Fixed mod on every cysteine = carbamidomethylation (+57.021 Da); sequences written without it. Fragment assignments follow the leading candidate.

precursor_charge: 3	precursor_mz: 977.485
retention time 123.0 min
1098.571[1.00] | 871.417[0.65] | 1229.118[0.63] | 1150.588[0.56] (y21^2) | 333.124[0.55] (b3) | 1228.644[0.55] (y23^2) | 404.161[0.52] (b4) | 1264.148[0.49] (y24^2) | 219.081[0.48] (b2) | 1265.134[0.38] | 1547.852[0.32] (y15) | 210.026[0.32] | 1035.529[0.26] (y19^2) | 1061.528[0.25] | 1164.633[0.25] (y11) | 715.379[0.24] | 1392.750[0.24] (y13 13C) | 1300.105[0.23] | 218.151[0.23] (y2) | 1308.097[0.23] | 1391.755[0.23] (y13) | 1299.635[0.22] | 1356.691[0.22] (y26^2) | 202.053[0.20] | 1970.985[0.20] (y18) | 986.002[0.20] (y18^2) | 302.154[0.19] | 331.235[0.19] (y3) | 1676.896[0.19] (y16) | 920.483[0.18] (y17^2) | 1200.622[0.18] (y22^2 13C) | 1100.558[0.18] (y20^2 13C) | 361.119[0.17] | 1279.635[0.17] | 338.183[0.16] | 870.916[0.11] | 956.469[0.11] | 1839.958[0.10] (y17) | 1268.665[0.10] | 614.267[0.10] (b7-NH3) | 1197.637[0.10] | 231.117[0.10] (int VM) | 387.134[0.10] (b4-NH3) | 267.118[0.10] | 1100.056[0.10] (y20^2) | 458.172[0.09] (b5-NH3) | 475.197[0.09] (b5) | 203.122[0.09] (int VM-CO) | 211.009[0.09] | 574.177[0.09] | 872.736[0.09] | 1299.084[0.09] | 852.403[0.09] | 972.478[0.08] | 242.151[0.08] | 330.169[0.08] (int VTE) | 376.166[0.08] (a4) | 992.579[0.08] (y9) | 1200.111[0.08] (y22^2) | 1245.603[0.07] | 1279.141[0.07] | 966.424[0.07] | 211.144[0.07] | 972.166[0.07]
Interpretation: AM[+15.9949]NAAGVTEVMYEGVNIGDKDFSALIAK (prob. 99%)
Modified residues: oxidation on M2
Chemical formula: C127H204N32O43S2
Theoretical neutral mass: 2929.4201 Da
Intensity explained: 53%
Cleavages seen: 17 of 27
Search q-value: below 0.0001
Order taken from the database: A1-M2, G14-V15, N16-I17, G18-D19, K20-L25, A27-K28

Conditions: The protease used was trypsin. The experiment used Q Exactive as its mass spectrometer.